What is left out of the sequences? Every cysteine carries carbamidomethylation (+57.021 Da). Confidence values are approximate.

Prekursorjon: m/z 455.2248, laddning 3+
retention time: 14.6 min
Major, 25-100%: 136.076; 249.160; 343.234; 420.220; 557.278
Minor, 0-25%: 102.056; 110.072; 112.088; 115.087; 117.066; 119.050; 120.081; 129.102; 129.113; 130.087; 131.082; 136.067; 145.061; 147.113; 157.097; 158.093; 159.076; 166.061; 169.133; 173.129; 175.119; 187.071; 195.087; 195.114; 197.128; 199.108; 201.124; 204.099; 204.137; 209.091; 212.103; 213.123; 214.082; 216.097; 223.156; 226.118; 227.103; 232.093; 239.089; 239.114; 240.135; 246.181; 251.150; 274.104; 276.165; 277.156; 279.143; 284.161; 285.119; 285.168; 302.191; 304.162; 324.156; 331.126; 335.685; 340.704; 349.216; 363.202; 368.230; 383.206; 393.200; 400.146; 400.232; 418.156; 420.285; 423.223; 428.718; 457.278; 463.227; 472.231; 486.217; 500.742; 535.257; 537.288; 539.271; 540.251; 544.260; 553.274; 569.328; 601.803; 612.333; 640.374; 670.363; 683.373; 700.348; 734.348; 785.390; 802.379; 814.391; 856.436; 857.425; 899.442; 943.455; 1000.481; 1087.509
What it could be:
1) YISGSADLHGSTR | 0.99
Modified residues: none
Formula: C57H90N18O21
Monoisotopic mass: 1362.6528 Da
Precursor error: -0.2 ppm
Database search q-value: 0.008
From protein: Transketolase (PTTT1_LOCUS46362, A0A8J9SVE5)
Protein positions: 391-403
Precursor neutral mass: 1362.653 Da
Assignments: imm Y at 136.076; a2 at 249.160; y4 at 420.220; y5 at 557.278; imm H at 110.072; y1 at 175.119; y5(2+) at 279.143; y6 at 670.363; y7 at 785.390; int. SA-CO at 131.082; int. SG at 145.061; int. SGS-H2O at 214.082; int. SGS at 232.093; y6(2+) at 335.685; int. SA at 159.076; int. SAD at 274.104; y10(2+) at 500.742; int. HG at 195.087; int. SG-CO at 117.066; int. LH at 251.150; y11(2+) at 544.260; y7(2+) at 393.200; y1-NH3 at 158.093; int. IS at 201.124; y5-NH3 at 540.251; y9 at 943.455; b2 at 277.156; y11-H2O(2+) at 535.257; y3 at 363.202; int. AD at 187.071; int. GSAD at 331.126; imm R-NH3 at 112.088; y2 at 276.165; y10 at 1000.481; int. IS-CO at 173.129; y5-H2O at 539.271; y9-H2O(2+) at 463.227; y11 at 1087.509; int. LH-CO at 223.156; int. GSA at 216.097; y9(2+) at 472.231; imm R at 129.113; y8(2+) at 428.718

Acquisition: The specimen is from Phaeodactylum tricornutum. Sample conditions: strain: Pt1 CCMP2561; material: cells; time: 7 days. The peptides result from digestion with trypsin. The instrument in this experiment was Q Exactive HF; ions were fragmented by HCD.